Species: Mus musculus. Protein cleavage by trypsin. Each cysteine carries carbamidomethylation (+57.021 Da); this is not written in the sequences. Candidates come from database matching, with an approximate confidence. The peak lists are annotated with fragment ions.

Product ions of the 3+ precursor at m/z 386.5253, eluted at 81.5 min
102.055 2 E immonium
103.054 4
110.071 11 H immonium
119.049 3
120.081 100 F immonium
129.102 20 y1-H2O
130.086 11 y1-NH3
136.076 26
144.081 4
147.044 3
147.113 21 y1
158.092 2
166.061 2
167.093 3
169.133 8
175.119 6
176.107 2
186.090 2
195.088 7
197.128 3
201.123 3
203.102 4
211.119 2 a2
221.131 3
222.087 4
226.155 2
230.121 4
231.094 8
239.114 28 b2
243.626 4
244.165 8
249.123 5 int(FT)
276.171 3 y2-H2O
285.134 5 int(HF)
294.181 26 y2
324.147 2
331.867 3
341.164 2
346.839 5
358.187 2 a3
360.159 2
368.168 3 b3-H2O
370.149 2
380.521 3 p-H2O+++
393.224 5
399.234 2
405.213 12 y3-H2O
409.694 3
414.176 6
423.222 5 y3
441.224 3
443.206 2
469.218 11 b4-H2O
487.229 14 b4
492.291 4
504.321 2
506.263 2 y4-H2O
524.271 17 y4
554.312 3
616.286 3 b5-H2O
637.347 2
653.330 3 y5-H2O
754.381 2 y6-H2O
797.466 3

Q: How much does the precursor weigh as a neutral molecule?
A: In daltons, 1156.554, from (m/z − 1.00728) × 3.

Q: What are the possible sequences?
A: THFTFTEFK
Assignment confidence: 99%

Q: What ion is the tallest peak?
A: Ion F immonium is the peak at m/z 120.081: the immonium ion of phenylalanine.